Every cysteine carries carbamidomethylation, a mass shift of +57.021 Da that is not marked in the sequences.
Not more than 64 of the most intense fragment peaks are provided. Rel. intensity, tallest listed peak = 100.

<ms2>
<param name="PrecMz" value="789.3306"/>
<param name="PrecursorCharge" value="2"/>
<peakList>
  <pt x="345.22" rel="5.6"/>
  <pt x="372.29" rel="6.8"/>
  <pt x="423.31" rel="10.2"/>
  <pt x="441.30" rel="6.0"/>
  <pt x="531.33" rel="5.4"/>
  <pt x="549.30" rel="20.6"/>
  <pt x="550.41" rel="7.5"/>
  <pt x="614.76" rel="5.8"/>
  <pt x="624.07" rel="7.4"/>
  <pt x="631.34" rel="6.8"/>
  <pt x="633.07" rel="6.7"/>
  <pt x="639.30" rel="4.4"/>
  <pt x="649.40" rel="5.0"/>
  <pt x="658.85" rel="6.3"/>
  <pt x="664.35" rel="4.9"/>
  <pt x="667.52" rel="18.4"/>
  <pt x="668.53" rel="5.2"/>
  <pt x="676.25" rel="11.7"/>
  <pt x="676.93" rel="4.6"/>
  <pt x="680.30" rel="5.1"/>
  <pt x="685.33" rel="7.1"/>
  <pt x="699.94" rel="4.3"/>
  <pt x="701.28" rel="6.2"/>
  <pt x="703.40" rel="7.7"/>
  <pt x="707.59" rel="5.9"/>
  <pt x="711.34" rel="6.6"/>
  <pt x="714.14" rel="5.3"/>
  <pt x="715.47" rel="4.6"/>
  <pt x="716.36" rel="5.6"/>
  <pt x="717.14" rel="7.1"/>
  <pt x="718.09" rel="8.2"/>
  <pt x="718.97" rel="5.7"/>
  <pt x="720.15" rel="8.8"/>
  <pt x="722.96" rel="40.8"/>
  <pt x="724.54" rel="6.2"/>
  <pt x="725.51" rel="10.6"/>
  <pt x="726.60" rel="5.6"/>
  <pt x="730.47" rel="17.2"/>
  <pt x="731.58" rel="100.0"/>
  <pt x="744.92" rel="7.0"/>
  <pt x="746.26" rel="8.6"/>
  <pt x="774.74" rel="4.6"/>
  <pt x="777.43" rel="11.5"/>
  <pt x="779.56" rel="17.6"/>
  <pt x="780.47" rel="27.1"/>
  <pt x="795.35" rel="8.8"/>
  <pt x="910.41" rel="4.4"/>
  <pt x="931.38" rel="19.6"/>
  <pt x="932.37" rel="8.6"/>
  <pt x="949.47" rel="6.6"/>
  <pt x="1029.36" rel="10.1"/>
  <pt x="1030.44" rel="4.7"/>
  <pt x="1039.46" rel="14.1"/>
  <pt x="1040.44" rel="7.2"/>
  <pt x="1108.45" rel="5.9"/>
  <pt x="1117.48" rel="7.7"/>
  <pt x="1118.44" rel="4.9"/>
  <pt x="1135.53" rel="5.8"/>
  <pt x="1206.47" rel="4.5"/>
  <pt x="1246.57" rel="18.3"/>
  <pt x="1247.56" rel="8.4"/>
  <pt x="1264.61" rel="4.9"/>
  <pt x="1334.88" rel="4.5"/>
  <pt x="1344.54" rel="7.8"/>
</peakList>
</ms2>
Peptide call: RSKS[Phospho]EDMDSVESK
Est. probability: 80%
Competing matches: RS[Phospho]KSEDMDSVESK (20%)
The peaks do not settle the modification site.
Species: Mus musculus
Peak annotations under the best match: 549.30 y5+; 664.35 y6+; 795.35 y7+; 910.41 y8+; 1039.46 y9+; 1206.47 y10+; 711.34 y12++; 372.29 b3+; 1029.36 b8+; 1344.54 b11+; 345.22 y3-H2O+; 531.33 y5-H2O+; 777.43 y7-H2O+; 1108.45 y10-H3PO4+; 441.30 b4-H3PO4+; 685.33 b6-H3PO4+; 931.38 b8-H3PO4+; 1117.48 b10-H3PO4+; 1246.57 b11-H3PO4+; 667.52 b12-H3PO4++; 780.47 precursor-H2O++; 550.41 y5+ isotope; 932.37 b8-H3PO4+ isotope; 1030.44 b8+ isotope; 1040.44 y9+ isotope; 1118.44 b10-H3PO4+ isotope; 1247.56 b11-H3PO4+ isotope

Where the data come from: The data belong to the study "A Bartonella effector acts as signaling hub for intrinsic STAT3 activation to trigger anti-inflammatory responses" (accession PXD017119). Sample organism: Mus musculus. Recorded for this sample: strain: JAWS II; extract: TiO2 phosphopeptide enrichment. Spectrometer: LTQ Orbitrap Elite. Fragment m/z values are accurate only to about 0.5.